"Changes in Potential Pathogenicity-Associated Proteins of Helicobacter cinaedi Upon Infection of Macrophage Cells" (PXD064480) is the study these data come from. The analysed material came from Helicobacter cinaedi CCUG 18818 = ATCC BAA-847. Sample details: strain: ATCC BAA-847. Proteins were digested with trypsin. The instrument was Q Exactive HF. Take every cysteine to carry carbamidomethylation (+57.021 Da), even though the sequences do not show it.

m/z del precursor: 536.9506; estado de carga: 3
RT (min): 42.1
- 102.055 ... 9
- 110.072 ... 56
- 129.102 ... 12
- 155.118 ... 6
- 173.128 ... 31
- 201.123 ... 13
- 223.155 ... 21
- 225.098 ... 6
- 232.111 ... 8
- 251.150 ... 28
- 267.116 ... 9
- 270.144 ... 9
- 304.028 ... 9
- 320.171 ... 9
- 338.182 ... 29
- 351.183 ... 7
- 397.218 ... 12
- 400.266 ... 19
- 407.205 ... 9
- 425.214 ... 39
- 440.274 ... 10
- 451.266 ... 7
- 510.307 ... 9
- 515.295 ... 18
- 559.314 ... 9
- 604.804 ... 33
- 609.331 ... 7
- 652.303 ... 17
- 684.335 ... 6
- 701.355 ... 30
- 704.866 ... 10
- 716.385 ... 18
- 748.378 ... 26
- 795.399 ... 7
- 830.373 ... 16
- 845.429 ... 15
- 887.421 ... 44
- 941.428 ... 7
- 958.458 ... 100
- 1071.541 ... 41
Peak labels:
y3+ +RPK	400.266
y4+ +D	515.295
y6+ +GE	701.355
y6++	351.183
y8+ +GE	887.421
y9+ +A	958.458
y10+ +I	1071.541
y11++ +H	604.804
y13++ +SI	704.866
y14++ +S	748.378
b2+ +LS	201.123
y1-H2O+	129.102
y6-NH3+	684.335
y9-NH3+	941.428
b3-H2O+	270.144
a2+	173.128
internal IH-CO	223.155
internal IH	251.150
internal SIH-H2O	320.171
internal SIH	338.182
internal SSIH	425.214
internal SIHI	451.266
imm E	102.055
imm H	110.072
Sequence: LSSIHIAGEGEDRPK, 0.99
Calculated mass: 1607.8267 Da
Mass error: +2.0 ppm
Matched intensity: 78%
Bonds covered: 9 of 14
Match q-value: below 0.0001
Source protein: Homoserine kinase (thrB, A0AAI8MLB2)
Organism: Helicobacter cinaedi
Precursor neutral mass: 1607.830 Da
Residues the ladder does not order: S3-I4, G8-E9, G10-E11, R13-K15